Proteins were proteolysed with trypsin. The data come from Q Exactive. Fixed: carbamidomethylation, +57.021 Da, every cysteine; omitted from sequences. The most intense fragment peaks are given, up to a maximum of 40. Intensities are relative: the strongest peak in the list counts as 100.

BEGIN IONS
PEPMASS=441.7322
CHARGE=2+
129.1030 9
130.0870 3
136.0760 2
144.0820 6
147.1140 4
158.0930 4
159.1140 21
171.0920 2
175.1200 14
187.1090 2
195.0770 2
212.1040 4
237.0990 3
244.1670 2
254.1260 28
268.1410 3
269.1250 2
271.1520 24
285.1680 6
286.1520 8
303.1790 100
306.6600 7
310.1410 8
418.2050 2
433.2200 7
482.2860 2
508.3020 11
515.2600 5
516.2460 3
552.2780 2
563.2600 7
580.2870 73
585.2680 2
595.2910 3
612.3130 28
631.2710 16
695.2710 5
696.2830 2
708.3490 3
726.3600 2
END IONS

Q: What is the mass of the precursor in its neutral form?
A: Taking the proton mass 1.00728 off the m/z and then multiplying by 2 gives 881.450 Da.

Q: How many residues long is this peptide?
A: Its length is 7 residues.

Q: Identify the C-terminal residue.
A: R = arginine.

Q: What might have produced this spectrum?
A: NRPPDQR - 99%

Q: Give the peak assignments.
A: [(303.1790, "y2"), (580.2870, "b5"), (612.3130, "y5"), (254.1260, "b2-NH3"), (271.1520, "b2"), (175.1200, "y1"), (286.1520, "y2-NH3"), (310.1410, "int. PPD"), (433.2200, "precursor-NH3^2"), (563.2600, "b5-NH3"), (306.6600, "y5^2"), (285.1680, "y2-H2O"), (515.2600, "y4"), (158.0930, "y1-NH3"), (708.3490, "b6"), (595.2910, "y5-NH3"), (418.2050, "y3")]

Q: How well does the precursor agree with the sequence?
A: The calculated m/z equals 441.7307; accordingly, the error equals +3.5 ppm.